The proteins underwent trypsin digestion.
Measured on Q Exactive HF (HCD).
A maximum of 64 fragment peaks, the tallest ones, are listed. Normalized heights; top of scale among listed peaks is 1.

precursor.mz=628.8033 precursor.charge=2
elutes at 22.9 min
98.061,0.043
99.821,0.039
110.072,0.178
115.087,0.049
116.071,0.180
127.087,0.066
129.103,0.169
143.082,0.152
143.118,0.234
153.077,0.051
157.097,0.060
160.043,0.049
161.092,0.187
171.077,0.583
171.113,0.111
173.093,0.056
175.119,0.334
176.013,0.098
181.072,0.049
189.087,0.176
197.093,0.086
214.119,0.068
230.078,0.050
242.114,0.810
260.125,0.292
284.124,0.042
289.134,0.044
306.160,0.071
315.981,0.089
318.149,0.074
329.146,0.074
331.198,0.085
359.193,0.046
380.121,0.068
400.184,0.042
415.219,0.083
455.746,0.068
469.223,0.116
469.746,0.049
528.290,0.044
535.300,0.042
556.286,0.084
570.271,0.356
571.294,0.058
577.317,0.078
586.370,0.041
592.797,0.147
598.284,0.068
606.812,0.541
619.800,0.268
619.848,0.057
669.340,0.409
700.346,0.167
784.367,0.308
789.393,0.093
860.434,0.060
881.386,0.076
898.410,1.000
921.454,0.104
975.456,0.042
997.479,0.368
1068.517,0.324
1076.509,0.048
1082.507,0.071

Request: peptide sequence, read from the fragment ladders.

With m/z 628.8033 and charge 2+, the precursor has a neutral mass of 1255.592 Da.

Series: y; read from: C-terminus; start: water plus a proton (19.018):
y1 175.119: +156.101 = R
y2 306.160: +131.041 = M
y3 469.223: +163.063 = Y
y4 570.271: +101.048 = T
y5 669.340: +99.069 = V
y6 784.367: +115.027 = D
y7 898.410: +114.043 = N
y8 997.479: +99.069 = V
y9 1068.517: +71.038 = A
Difference between MH+ and the last y ion: 188.08 = a gap (could be S + T, in either order)

b ladder as read from the N-terminus, with a proton (1.007) as the base:
b2 189.087: +188.080 = a gap (could be G + M, or S + T, in either order)
b3 260.125: +71.038 = A
b4 359.193: +99.068 = V

Together the steps give [188.080]AVNDVTYMR, with each open stretch written as its mass.

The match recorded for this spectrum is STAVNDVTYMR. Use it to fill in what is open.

ST weighs 188.080, for the gap of 188.080.
Whole peptide: calculated 1255.587 Da, measured 1255.592.

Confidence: 99%
Ion assignments: 898.410 y7, 242.114 b3-H2O, 171.077 b2-H2O, 669.340 y5, 997.479 y8, 570.271 y4, 175.119 y1, 1068.517 y9, 784.367 y6, 260.125 b3, 619.800 precursor-H2O²⁺, 143.118 internal-AV-CO, 161.092 a2, 189.087 b2, 469.223 y3, 171.113 internal-AV, 331.198 a4, 881.386 y7-NH3, 329.146 internal-VND, 306.160 y2, 214.119 internal-VN, 173.093 internal-TA, 230.078 internal-ND, 359.193 b4, 289.134 y2-NH3, 400.184 internal-AVND